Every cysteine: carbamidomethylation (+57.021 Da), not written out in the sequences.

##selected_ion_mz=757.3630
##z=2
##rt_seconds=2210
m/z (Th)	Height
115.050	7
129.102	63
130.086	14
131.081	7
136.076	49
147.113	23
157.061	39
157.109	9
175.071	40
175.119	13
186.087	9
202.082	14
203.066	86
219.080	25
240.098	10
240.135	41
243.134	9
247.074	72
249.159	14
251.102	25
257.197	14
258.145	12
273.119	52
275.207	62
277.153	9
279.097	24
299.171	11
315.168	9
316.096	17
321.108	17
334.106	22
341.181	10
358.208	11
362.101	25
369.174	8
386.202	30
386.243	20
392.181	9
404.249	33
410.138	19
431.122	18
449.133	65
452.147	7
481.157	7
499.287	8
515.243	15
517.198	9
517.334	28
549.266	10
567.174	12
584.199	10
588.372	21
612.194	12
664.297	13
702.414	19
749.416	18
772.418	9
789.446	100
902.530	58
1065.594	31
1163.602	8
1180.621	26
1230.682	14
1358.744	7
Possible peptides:
* SDMDYLSNALEKK (confidence 0.99)
Mods: none
Elemental formula: C64H104N16O24S
Theoretical neutral mass: 1512.7130 Da
Matched intensity: 83%
Cleavages seen: 11 of 12
Observed mass: 1512.711 Da
Ion assignments:
147.113	y(1)
275.207	y(2)
404.249	y(3)
517.334	y(4)
588.372	y(5)
702.414	y(6)
789.446	y(7)
902.530	y(8)
1065.594	y(9)
1180.621	y(10)
203.066	b(2)
334.106	b(3)
449.133	b(4)
612.194	b(5)
129.102	y(1)-18
130.086	y(1)-17
257.197	y(2)-18
386.243	y(3)-18
772.418	y(7)-17
1163.602	y(10)-17
316.096	b(3)-18
431.122	b(4)-18
175.071	a(2)
584.199	a(5)
186.087	internal NA
202.082	internal SN
219.080	internal DM-28
240.135	internal EK-18
243.134	internal LE
247.074	internal DM
249.159	internal YL-28
251.102	internal DY-28
258.145	internal EK
273.119	internal SNA
277.153	internal YL
279.097	internal DY
299.171	internal NAL
315.168	internal LSN
362.101	internal DMD
386.202	internal LSNA
392.181	internal DYL
410.138	internal MDY
136.076	immonium Y

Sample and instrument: Conditions of this sample: run type: standard. Spectra were acquired by HCD fragmentation. Material: synthetic peptides.